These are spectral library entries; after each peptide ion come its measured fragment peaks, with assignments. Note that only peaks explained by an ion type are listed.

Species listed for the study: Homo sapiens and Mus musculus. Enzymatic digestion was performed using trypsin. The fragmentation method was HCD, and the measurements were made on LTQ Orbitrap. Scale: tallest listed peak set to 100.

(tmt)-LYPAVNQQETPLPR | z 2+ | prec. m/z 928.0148
169.10 <13> int. PA
175.12 <9> y1
230.17 <100> whole tag
243.11 <7> int. NQ
255.14 <37> y2-NH3
268.16 <7> int. PAV
272.17 <16> y2
315.26 <49> a1
343.25 <78> b1
382.21 <6> int. PAVN
478.32 <20> a2
482.31 <23> y4
506.32 <45> b2
510.27 <7> int. PAVNQ
583.35 <20> y5
646.41 <6> a4
674.41 <23> b4
745.48 <7> a5
773.47 <15> b5
887.52 <8> b6
968.51 <6> y8
1015.58 <6> b7
1065.53 <5> y9-NH3
1082.56 <15> y9
1181.62 <9> y10
1252.66 <10> y11
1332.69 <6> y12-NH3
1349.71 <79> y12
1512.78 <28> y13
Probability: 99%

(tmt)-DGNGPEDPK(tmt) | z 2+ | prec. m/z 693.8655
230.17 <38> whole tag
342.13 <2> int. PED
345.20 <13> b1
376.28 <12> y1
402.22 <5> b2
473.33 <100> y2
488.27 <6> a3
516.26 <14> b3
545.29 <3> a4
573.28 <10> b4
588.35 <2> y3
670.33 <2> b5
771.38 <6> a6
799.38 <8> b6
871.47 <2> y6
896.39 <4> b7-H2O
897.38 <9> b7-NH3
914.40 <50> b7
1042.54 <2> y8
Probability: 99%

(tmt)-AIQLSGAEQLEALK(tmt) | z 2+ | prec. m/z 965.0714
230.17 <100> whole tag
242.15 <9> int. IQ
258.11 <5> int. EQ
273.21 <27> a1
301.21 <73> b1
376.28 <41> y1
386.30 <19> a2
414.29 <44> b2
489.36 <19> y2
514.35 <12> a3
542.35 <57> b3
560.40 <24> y3
627.44 <7> a4
655.43 <19> b4
689.44 <12> y4
742.47 <12> b5
799.49 <12> b6
802.52 <11> y5
842.53 <5> a7
870.52 <13> b7
930.58 <5> y6
999.57 <11> b8
1000.57 <13> b8 isotope
1127.62 <9> b9
1187.68 <5> y9
Probability: 99%

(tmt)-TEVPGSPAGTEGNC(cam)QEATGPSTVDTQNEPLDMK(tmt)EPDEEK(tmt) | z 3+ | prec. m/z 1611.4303
230.17 <45> whole tag
242.11 <4> int. PGS
303.22 <3> a1
331.22 <15> b1
376.27 <19> y1
432.26 <16> a2
460.26 <100> b2
505.32 <12> y2
531.33 <25> a3
559.33 <70> b3
616.35 <4> y3-H2O
618.35 <4> int. MK(tmt)E
634.36 <31> y3
656.38 <3> b4
713.40 <11> b5
732.39 <19> y8++
772.44 <12> a6
782.42 <6> b6-H2O
789.91 <3> y9++
800.43 <30> b6
846.44 <45> y5
894.97 <16> y11++
943.51 <4> int. PLDMK(tmt)E
957.47 <4> y6-H2O
968.52 <9> b8
975.48 <10> y6
1126.59 <4> b10
1131.07 <4> y15++
1255.63 <4> b11
1332.74 <4> y7
1463.78 <8> y8
1788.94 <6> y11
Probability: 99%